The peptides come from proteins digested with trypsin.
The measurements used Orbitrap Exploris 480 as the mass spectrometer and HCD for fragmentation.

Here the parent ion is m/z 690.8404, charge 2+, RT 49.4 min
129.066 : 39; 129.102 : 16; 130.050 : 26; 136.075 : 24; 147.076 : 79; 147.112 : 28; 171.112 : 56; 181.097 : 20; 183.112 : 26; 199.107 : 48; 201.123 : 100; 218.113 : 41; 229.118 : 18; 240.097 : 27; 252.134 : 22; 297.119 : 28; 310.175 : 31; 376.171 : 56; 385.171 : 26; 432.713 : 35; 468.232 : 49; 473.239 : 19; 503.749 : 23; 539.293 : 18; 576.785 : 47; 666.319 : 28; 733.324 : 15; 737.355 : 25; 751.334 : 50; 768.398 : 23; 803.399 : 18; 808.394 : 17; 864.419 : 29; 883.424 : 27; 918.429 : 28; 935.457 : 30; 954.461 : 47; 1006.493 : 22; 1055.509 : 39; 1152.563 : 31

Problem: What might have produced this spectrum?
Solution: EVPTADGATHIAAQ
Assignment confidence: high, 98%
Competing matches: none close

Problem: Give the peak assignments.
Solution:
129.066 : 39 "y1-H2O+"; 129.102 : 16 "none"; 130.050 : 26 "y1-NH3+"; 136.075 : 24 "none"; 147.076 : 79 "y1+"; 147.112 : 28 "none"; 171.112 : 56 "none"; 181.097 : 20 "none"; 183.112 : 26 "none"; 199.107 : 48 "none"; 201.123 : 100 "a2+"; 218.113 : 41 "y2+"; 229.118 : 18 "b2+"; 240.097 : 27 "none"; 252.134 : 22 "none"; 297.119 : 28 "none"; 310.175 : 31 "none"; 376.171 : 56 "none"; 385.171 : 26 "int. PTAD"; 432.713 : 35 "none"; 468.232 : 49 "none"; 473.239 : 19 "none"; 503.749 : 23 "none"; 539.293 : 18 "y5+"; 576.785 : 47 "y12++"; 666.319 : 28 "none"; 733.324 : 15 "none"; 737.355 : 25 "none"; 751.334 : 50 "none"; 768.398 : 23 "y8+"; 803.399 : 18 "none"; 808.394 : 17 "none"; 864.419 : 29 "none"; 883.424 : 27 "y9+"; 918.429 : 28 "none"; 935.457 : 30 "none"; 954.461 : 47 "y10+"; 1006.493 : 22 "none"; 1055.509 : 39 "y11+"; 1152.563 : 31 "y12+"

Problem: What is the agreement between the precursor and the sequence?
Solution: Theory gives m/z 690.8413; the error is then -1.3 ppm.

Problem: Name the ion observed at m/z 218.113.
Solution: The peak at m/z 218.113 is y2+: the last 2 residues (AQ), charge 1+.

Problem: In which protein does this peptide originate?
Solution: non-specific serine/threonine protein kinase (Mp_3g18020, A0AAF6B223), residues 74 to 87; number of other genes with the same peptide: 1.

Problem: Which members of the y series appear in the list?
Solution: y1, y2, y5, y8, y9, y10, y11 and y12.